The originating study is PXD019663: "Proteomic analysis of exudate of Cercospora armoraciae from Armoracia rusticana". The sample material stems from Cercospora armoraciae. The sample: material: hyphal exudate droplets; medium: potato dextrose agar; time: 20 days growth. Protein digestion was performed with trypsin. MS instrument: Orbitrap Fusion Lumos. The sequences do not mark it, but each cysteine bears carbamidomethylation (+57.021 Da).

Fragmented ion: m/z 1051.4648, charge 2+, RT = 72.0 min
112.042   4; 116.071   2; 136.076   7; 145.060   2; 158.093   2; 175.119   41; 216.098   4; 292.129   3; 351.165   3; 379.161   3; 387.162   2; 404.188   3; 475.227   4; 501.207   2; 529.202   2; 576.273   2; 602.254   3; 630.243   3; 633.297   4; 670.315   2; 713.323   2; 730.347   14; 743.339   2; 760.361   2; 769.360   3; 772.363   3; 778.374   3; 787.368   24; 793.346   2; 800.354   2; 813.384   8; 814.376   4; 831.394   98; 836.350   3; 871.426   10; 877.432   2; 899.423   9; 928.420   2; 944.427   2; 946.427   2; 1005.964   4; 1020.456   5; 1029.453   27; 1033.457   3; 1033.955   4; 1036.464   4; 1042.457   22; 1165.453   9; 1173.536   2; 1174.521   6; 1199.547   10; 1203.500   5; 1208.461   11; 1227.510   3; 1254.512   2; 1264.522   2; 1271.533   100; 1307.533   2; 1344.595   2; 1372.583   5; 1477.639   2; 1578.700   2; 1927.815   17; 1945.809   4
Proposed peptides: not identified
Precursor neutral mass: 2100.915 Da